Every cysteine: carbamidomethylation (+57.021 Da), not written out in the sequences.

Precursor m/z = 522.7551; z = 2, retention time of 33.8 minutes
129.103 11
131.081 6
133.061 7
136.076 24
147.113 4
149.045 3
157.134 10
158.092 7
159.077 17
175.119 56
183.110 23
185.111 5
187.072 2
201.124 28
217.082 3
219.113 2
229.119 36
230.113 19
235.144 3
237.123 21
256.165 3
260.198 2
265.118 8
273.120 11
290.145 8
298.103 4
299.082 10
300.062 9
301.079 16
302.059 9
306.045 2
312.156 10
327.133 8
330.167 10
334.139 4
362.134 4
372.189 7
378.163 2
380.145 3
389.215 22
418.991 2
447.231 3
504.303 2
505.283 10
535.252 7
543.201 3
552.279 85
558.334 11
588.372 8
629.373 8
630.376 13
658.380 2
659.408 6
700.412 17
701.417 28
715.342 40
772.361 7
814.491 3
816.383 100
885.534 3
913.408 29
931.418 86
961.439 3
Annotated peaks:
mz,ion
816.383,y6
931.418,y7
552.279,y4
175.119,y1
715.342,y5
229.119,b2
913.408,y7-H2O
201.124,a2
136.076,Imm-Y
389.215,y3
237.123,TY-CO internal
273.120,y2-NH3
312.156,b3-H2O
330.167,b3
327.133,YY internal
265.118,TY internal
290.145,y2
372.189,y3-NH3
158.092,y1-NH3
535.252,y4-NH3
362.134,DTY-H2O internal
217.082,DT internal
380.145,DTY internal
Sequence: IDTYYVDR 99%
Monoisotopic mass: 1043.4924 Da
Cleavages seen: 7 of 7
Protein match: Succinate dehydrogenase iron-sulfur subunit (sdhB, Q57AZ5)
Protein positions: 45-52
Taxon: Brucella abortus
Observed mass: 1043.496 Da
Residues the ladder does not order: none

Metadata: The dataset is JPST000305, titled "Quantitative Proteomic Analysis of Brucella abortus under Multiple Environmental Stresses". In terms of species, the sample is from Brucella abortus. Sample details: strain: 104-M; material: cells. Digestion was done with trypsin. Data were collected on Q Exactive.